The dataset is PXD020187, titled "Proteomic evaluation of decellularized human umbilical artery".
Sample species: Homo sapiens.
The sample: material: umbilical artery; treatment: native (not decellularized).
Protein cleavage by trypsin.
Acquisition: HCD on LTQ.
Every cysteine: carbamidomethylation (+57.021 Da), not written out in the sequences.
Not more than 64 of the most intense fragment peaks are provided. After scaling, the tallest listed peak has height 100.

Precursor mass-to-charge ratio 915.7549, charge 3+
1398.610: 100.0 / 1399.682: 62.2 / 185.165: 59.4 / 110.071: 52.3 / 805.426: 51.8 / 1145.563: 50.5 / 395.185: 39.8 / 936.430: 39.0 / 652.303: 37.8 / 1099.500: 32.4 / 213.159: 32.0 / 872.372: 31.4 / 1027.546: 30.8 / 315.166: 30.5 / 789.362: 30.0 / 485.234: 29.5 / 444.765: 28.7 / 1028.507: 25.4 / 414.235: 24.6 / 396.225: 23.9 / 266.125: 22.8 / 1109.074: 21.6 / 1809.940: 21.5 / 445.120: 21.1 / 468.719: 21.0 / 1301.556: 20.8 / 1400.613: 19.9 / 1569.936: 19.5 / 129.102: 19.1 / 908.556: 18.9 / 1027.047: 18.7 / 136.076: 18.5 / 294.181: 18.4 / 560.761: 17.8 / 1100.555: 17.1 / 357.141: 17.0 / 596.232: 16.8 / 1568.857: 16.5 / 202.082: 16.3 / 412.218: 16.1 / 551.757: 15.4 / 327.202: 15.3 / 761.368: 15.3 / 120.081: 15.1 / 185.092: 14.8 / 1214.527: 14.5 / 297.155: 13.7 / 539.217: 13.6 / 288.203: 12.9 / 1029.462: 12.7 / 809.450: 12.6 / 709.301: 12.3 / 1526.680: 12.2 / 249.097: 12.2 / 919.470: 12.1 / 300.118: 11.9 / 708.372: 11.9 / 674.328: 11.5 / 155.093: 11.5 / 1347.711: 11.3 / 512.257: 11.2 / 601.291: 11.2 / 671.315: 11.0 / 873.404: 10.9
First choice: HQGSELHFPSVQPSDAGVYICTCR 0.99
Elemental formula: C117H177N35O38S2
Monoisotopic mass: 2744.2435 Da
Error: -0.2 ppm
Share of listed intensity explained: 45%
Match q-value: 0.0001
Protein match: Basement membrane-specific heparan sulfate proteoglycan core protein (HSPG2, P98160)
Residues: 1726-1749
Measured neutral mass: 2744.243 Da
Identified fragments:
- y12, 1398.610
- immonium H, 110.071
- b7++, 395.185
- b8, 936.430
- b6, 652.303
- y9, 1099.500
- y6, 872.372
- int. SVQ, 315.166
- b7, 789.362
- b2, 266.125
- b8++, 468.719
- y11, 1301.556
- immonium Y, 136.076
- b10++, 560.761
- y4, 596.232
- int. PSVQ, 412.218
- b10-H2O++, 551.757
- a7, 761.368
- immonium F, 120.081
- y10, 1214.527
- int. SVQ-H2O, 297.155
- b5, 539.217
- y13, 1526.680
- b2-NH3, 249.097
- int. PSD, 300.118
- b12++, 674.328
- b11-H2O++, 601.291
Likely co-fragmented peptide: LVNSLYPDGSKPVKVPENPPSMVFK (3+, m/z 914.82): b2 213.159, y2 294.181, b3 327.202, b4 414.235, y6 708.372, y7 805.426, y8 919.470, y10 1145.563, y14 1568.857